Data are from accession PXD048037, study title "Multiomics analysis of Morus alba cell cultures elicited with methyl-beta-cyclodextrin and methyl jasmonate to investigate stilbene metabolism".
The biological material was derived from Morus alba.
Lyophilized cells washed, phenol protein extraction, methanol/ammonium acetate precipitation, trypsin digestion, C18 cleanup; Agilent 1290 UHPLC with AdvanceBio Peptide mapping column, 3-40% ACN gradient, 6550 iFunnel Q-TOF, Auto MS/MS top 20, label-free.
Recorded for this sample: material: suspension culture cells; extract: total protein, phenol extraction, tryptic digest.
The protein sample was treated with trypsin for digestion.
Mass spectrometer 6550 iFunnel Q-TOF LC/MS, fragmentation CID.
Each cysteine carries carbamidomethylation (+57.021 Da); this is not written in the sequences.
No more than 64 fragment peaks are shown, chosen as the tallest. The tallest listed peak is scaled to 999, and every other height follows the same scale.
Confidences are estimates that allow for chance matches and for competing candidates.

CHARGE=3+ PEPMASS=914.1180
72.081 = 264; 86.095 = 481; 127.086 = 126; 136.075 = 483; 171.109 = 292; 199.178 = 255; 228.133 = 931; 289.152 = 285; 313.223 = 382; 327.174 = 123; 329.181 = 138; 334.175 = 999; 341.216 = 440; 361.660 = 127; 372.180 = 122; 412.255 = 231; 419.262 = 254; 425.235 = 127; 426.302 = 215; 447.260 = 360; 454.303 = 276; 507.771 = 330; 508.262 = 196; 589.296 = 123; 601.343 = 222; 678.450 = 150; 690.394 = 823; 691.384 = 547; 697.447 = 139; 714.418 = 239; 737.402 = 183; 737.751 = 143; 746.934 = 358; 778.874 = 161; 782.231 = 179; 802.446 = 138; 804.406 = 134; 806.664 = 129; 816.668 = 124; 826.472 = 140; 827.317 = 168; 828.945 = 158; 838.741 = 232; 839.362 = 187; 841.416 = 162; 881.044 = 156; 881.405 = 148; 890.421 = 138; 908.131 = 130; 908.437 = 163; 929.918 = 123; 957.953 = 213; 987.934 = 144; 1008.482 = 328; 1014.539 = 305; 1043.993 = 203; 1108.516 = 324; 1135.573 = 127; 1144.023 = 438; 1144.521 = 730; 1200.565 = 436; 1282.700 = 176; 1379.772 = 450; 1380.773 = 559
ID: GGLLIAEATGVSDTAQGYPDTPGIWTK plus a sodium ion in place of a proton (+21.982 Da), site not determined (prob. 0.40); alternatively another sequence or form (prob. 0.60)
Precursor neutral mass: 2739.332 Da
Fragment ions:
228.133 b3
1144.521 y22^2 iso1
136.075 immonium Y
86.095 immonium L/I
341.216 b4
1144.023 y22^2
1200.565 y23^2
313.223 a4
507.771 y9^2
1008.482 y19^2
1108.516 y21^2
1014.539 y9
454.303 b5
72.081 immonium V
957.953 y18^2
1043.993 y20^2
908.437 prec-NH3^3
826.472 b9
802.446 y7
329.181 int. ATGV
908.131 prec-H2O^3
589.296 y10^2